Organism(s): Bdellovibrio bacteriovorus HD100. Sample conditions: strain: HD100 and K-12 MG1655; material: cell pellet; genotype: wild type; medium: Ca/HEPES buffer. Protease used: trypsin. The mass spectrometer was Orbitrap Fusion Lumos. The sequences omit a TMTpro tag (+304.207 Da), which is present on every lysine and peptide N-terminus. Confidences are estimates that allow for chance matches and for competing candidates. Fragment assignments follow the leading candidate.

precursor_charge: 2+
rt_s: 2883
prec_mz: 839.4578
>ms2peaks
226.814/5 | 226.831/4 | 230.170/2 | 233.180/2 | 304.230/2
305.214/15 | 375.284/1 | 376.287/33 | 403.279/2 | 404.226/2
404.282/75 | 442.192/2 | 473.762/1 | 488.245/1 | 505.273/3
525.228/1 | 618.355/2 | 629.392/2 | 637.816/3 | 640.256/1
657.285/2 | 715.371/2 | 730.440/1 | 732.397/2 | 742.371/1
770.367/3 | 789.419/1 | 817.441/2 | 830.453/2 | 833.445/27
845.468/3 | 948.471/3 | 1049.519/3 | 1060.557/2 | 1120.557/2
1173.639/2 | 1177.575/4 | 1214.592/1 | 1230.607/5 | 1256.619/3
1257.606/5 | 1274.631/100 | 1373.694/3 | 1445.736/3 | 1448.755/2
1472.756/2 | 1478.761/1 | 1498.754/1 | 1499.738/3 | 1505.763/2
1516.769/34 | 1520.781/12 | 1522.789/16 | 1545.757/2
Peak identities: y3 (404.226); y4 (505.273); y5 (618.355); y6 (732.397); y7 (833.445); y8 (948.471); y9 (1049.519); y10 (1120.557); y11 (1177.575); y12 (1274.631); y12 2+ (637.816); b1 (404.282); b4 (629.392); b5 (730.440); b6 (845.468); b8 (1060.557); b9 (1173.639); y4-NH3 (488.245); y6-NH3 (715.371); y12-H2O (1256.619); y12-NH3 (1257.606); a1 (376.287); p-H2O 2+ (830.453); int(PGATD) (442.192); intact tag (305.214)
Likeliest peptide: VPGATDTNITQTR (firm)
PTMs: only the fixed ones; Chemical formula: C64[13C]7H121N19[15N]2O25; Precursor mass error: -0.5 ppm; Explained intensity: 71%; Cleavages seen: 10 of 12; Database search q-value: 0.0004; Observed mass: 1676.901 Da